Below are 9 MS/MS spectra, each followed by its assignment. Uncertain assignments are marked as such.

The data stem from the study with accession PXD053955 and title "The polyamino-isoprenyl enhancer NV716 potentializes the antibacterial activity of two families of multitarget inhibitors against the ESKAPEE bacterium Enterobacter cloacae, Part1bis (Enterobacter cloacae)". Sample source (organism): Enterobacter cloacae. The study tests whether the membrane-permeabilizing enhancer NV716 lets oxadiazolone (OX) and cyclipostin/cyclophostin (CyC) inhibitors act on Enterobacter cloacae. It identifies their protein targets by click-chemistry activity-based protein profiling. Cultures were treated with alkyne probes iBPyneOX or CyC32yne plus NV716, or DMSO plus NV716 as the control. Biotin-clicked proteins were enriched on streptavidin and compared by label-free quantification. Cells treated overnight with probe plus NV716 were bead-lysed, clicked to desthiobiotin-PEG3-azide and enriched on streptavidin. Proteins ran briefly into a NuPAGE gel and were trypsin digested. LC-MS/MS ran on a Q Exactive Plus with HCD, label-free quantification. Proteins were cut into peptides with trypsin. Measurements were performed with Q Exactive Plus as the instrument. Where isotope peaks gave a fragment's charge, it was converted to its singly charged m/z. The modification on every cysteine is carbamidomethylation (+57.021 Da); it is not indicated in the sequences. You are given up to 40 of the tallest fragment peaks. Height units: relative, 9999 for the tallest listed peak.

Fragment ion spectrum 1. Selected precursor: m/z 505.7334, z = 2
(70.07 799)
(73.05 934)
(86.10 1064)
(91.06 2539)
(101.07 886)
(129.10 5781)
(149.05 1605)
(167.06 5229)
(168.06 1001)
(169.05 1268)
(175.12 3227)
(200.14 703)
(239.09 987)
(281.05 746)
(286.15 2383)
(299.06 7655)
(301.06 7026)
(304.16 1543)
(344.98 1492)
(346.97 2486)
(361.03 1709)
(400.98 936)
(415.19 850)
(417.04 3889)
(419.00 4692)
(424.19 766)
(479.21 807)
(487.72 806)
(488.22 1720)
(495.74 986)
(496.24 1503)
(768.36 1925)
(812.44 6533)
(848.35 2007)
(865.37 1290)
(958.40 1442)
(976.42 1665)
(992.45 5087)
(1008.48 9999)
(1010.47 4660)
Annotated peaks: nothing assigned
Putative peptide: not identified

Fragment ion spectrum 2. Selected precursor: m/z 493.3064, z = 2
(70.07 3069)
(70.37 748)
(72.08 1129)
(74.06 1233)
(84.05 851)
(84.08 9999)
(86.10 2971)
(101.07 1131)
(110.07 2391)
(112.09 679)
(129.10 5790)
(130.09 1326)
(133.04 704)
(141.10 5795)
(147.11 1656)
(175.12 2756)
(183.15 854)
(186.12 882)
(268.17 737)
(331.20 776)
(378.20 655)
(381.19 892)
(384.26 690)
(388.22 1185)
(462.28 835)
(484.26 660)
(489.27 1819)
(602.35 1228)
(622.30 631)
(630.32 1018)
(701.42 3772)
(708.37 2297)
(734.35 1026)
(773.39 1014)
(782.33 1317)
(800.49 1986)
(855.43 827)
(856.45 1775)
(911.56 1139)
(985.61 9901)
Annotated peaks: nothing assigned
Putative peptide: none found

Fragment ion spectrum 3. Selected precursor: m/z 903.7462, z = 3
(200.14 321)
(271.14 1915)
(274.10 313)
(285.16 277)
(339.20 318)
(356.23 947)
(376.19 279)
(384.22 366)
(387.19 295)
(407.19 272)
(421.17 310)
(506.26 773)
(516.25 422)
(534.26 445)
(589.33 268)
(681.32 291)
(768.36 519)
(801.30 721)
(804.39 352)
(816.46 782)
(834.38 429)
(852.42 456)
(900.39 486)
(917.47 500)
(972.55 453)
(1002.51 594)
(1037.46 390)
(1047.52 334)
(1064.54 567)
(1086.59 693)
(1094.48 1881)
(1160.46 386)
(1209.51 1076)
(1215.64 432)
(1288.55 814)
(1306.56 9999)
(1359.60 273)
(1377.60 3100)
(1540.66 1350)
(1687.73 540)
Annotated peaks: nothing assigned
Putative peptide: none found

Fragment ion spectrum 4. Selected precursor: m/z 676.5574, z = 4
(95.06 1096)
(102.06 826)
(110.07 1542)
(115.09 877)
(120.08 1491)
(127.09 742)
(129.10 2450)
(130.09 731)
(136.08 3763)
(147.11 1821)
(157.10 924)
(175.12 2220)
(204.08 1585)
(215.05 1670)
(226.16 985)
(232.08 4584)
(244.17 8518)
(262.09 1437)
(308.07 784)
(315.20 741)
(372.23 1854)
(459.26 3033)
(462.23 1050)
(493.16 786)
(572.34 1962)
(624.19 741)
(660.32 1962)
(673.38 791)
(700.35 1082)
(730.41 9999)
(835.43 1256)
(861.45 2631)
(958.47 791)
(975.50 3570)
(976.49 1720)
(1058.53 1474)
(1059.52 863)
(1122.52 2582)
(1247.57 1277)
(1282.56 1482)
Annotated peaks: nothing assigned
Putative peptide: not identified

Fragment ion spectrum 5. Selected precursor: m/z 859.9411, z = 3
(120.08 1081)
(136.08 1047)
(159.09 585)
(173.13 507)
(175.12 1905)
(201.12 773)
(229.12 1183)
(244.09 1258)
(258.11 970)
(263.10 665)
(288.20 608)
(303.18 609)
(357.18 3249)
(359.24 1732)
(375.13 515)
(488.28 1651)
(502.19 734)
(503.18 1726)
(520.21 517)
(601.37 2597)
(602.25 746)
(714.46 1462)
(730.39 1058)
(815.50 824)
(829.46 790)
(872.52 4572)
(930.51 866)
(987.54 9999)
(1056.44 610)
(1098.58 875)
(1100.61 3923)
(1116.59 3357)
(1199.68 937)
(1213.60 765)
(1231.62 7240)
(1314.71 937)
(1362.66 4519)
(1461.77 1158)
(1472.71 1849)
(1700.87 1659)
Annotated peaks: nothing assigned
Putative peptide: unknown

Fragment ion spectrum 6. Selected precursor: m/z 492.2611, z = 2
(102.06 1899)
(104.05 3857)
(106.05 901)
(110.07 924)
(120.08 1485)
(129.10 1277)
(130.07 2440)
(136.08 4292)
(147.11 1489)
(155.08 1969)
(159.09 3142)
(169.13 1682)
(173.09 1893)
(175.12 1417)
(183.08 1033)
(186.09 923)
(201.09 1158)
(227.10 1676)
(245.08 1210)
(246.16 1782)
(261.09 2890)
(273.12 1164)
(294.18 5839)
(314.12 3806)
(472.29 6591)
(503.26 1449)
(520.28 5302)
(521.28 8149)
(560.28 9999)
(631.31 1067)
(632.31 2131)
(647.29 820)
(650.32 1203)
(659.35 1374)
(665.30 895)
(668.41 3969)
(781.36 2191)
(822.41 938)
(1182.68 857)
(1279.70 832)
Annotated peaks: 102.06: a1, 175.12: y1, 245.08: b2, 472.29: y4, 668.41: y6
Putative peptide: EDAPVPLSR
ID confidence: fair

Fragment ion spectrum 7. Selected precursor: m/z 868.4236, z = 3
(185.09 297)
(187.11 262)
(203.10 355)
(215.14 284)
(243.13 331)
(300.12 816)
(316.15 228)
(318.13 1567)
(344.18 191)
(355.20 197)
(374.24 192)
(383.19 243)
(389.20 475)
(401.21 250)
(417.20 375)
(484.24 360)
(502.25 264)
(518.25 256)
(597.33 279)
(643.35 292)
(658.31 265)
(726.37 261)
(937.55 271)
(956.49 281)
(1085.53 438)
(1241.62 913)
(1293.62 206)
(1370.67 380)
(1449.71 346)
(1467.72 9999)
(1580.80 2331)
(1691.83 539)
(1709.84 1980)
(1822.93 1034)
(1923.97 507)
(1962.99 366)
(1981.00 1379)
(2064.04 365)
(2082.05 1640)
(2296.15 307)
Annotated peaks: nothing assigned
Putative peptide: unassigned

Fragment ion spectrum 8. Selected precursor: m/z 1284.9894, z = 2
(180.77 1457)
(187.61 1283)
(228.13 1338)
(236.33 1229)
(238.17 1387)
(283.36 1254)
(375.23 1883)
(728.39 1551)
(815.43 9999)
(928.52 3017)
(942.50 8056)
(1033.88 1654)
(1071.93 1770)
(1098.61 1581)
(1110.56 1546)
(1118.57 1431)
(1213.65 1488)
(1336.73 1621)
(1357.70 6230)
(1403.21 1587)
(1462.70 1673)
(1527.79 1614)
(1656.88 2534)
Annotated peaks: nothing assigned
Putative peptide: none found

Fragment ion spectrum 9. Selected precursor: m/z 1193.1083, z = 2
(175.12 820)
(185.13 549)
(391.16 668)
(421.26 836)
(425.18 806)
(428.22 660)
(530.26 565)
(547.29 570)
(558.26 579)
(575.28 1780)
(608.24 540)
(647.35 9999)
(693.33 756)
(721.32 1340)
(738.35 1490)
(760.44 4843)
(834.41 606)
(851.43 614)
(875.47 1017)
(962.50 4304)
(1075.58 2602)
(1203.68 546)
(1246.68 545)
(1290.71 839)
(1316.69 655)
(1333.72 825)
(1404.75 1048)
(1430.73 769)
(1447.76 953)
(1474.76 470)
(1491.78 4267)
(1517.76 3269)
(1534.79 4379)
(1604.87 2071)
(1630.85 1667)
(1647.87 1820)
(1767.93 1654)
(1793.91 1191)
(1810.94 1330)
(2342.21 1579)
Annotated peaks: nothing assigned
Putative peptide: no reliable match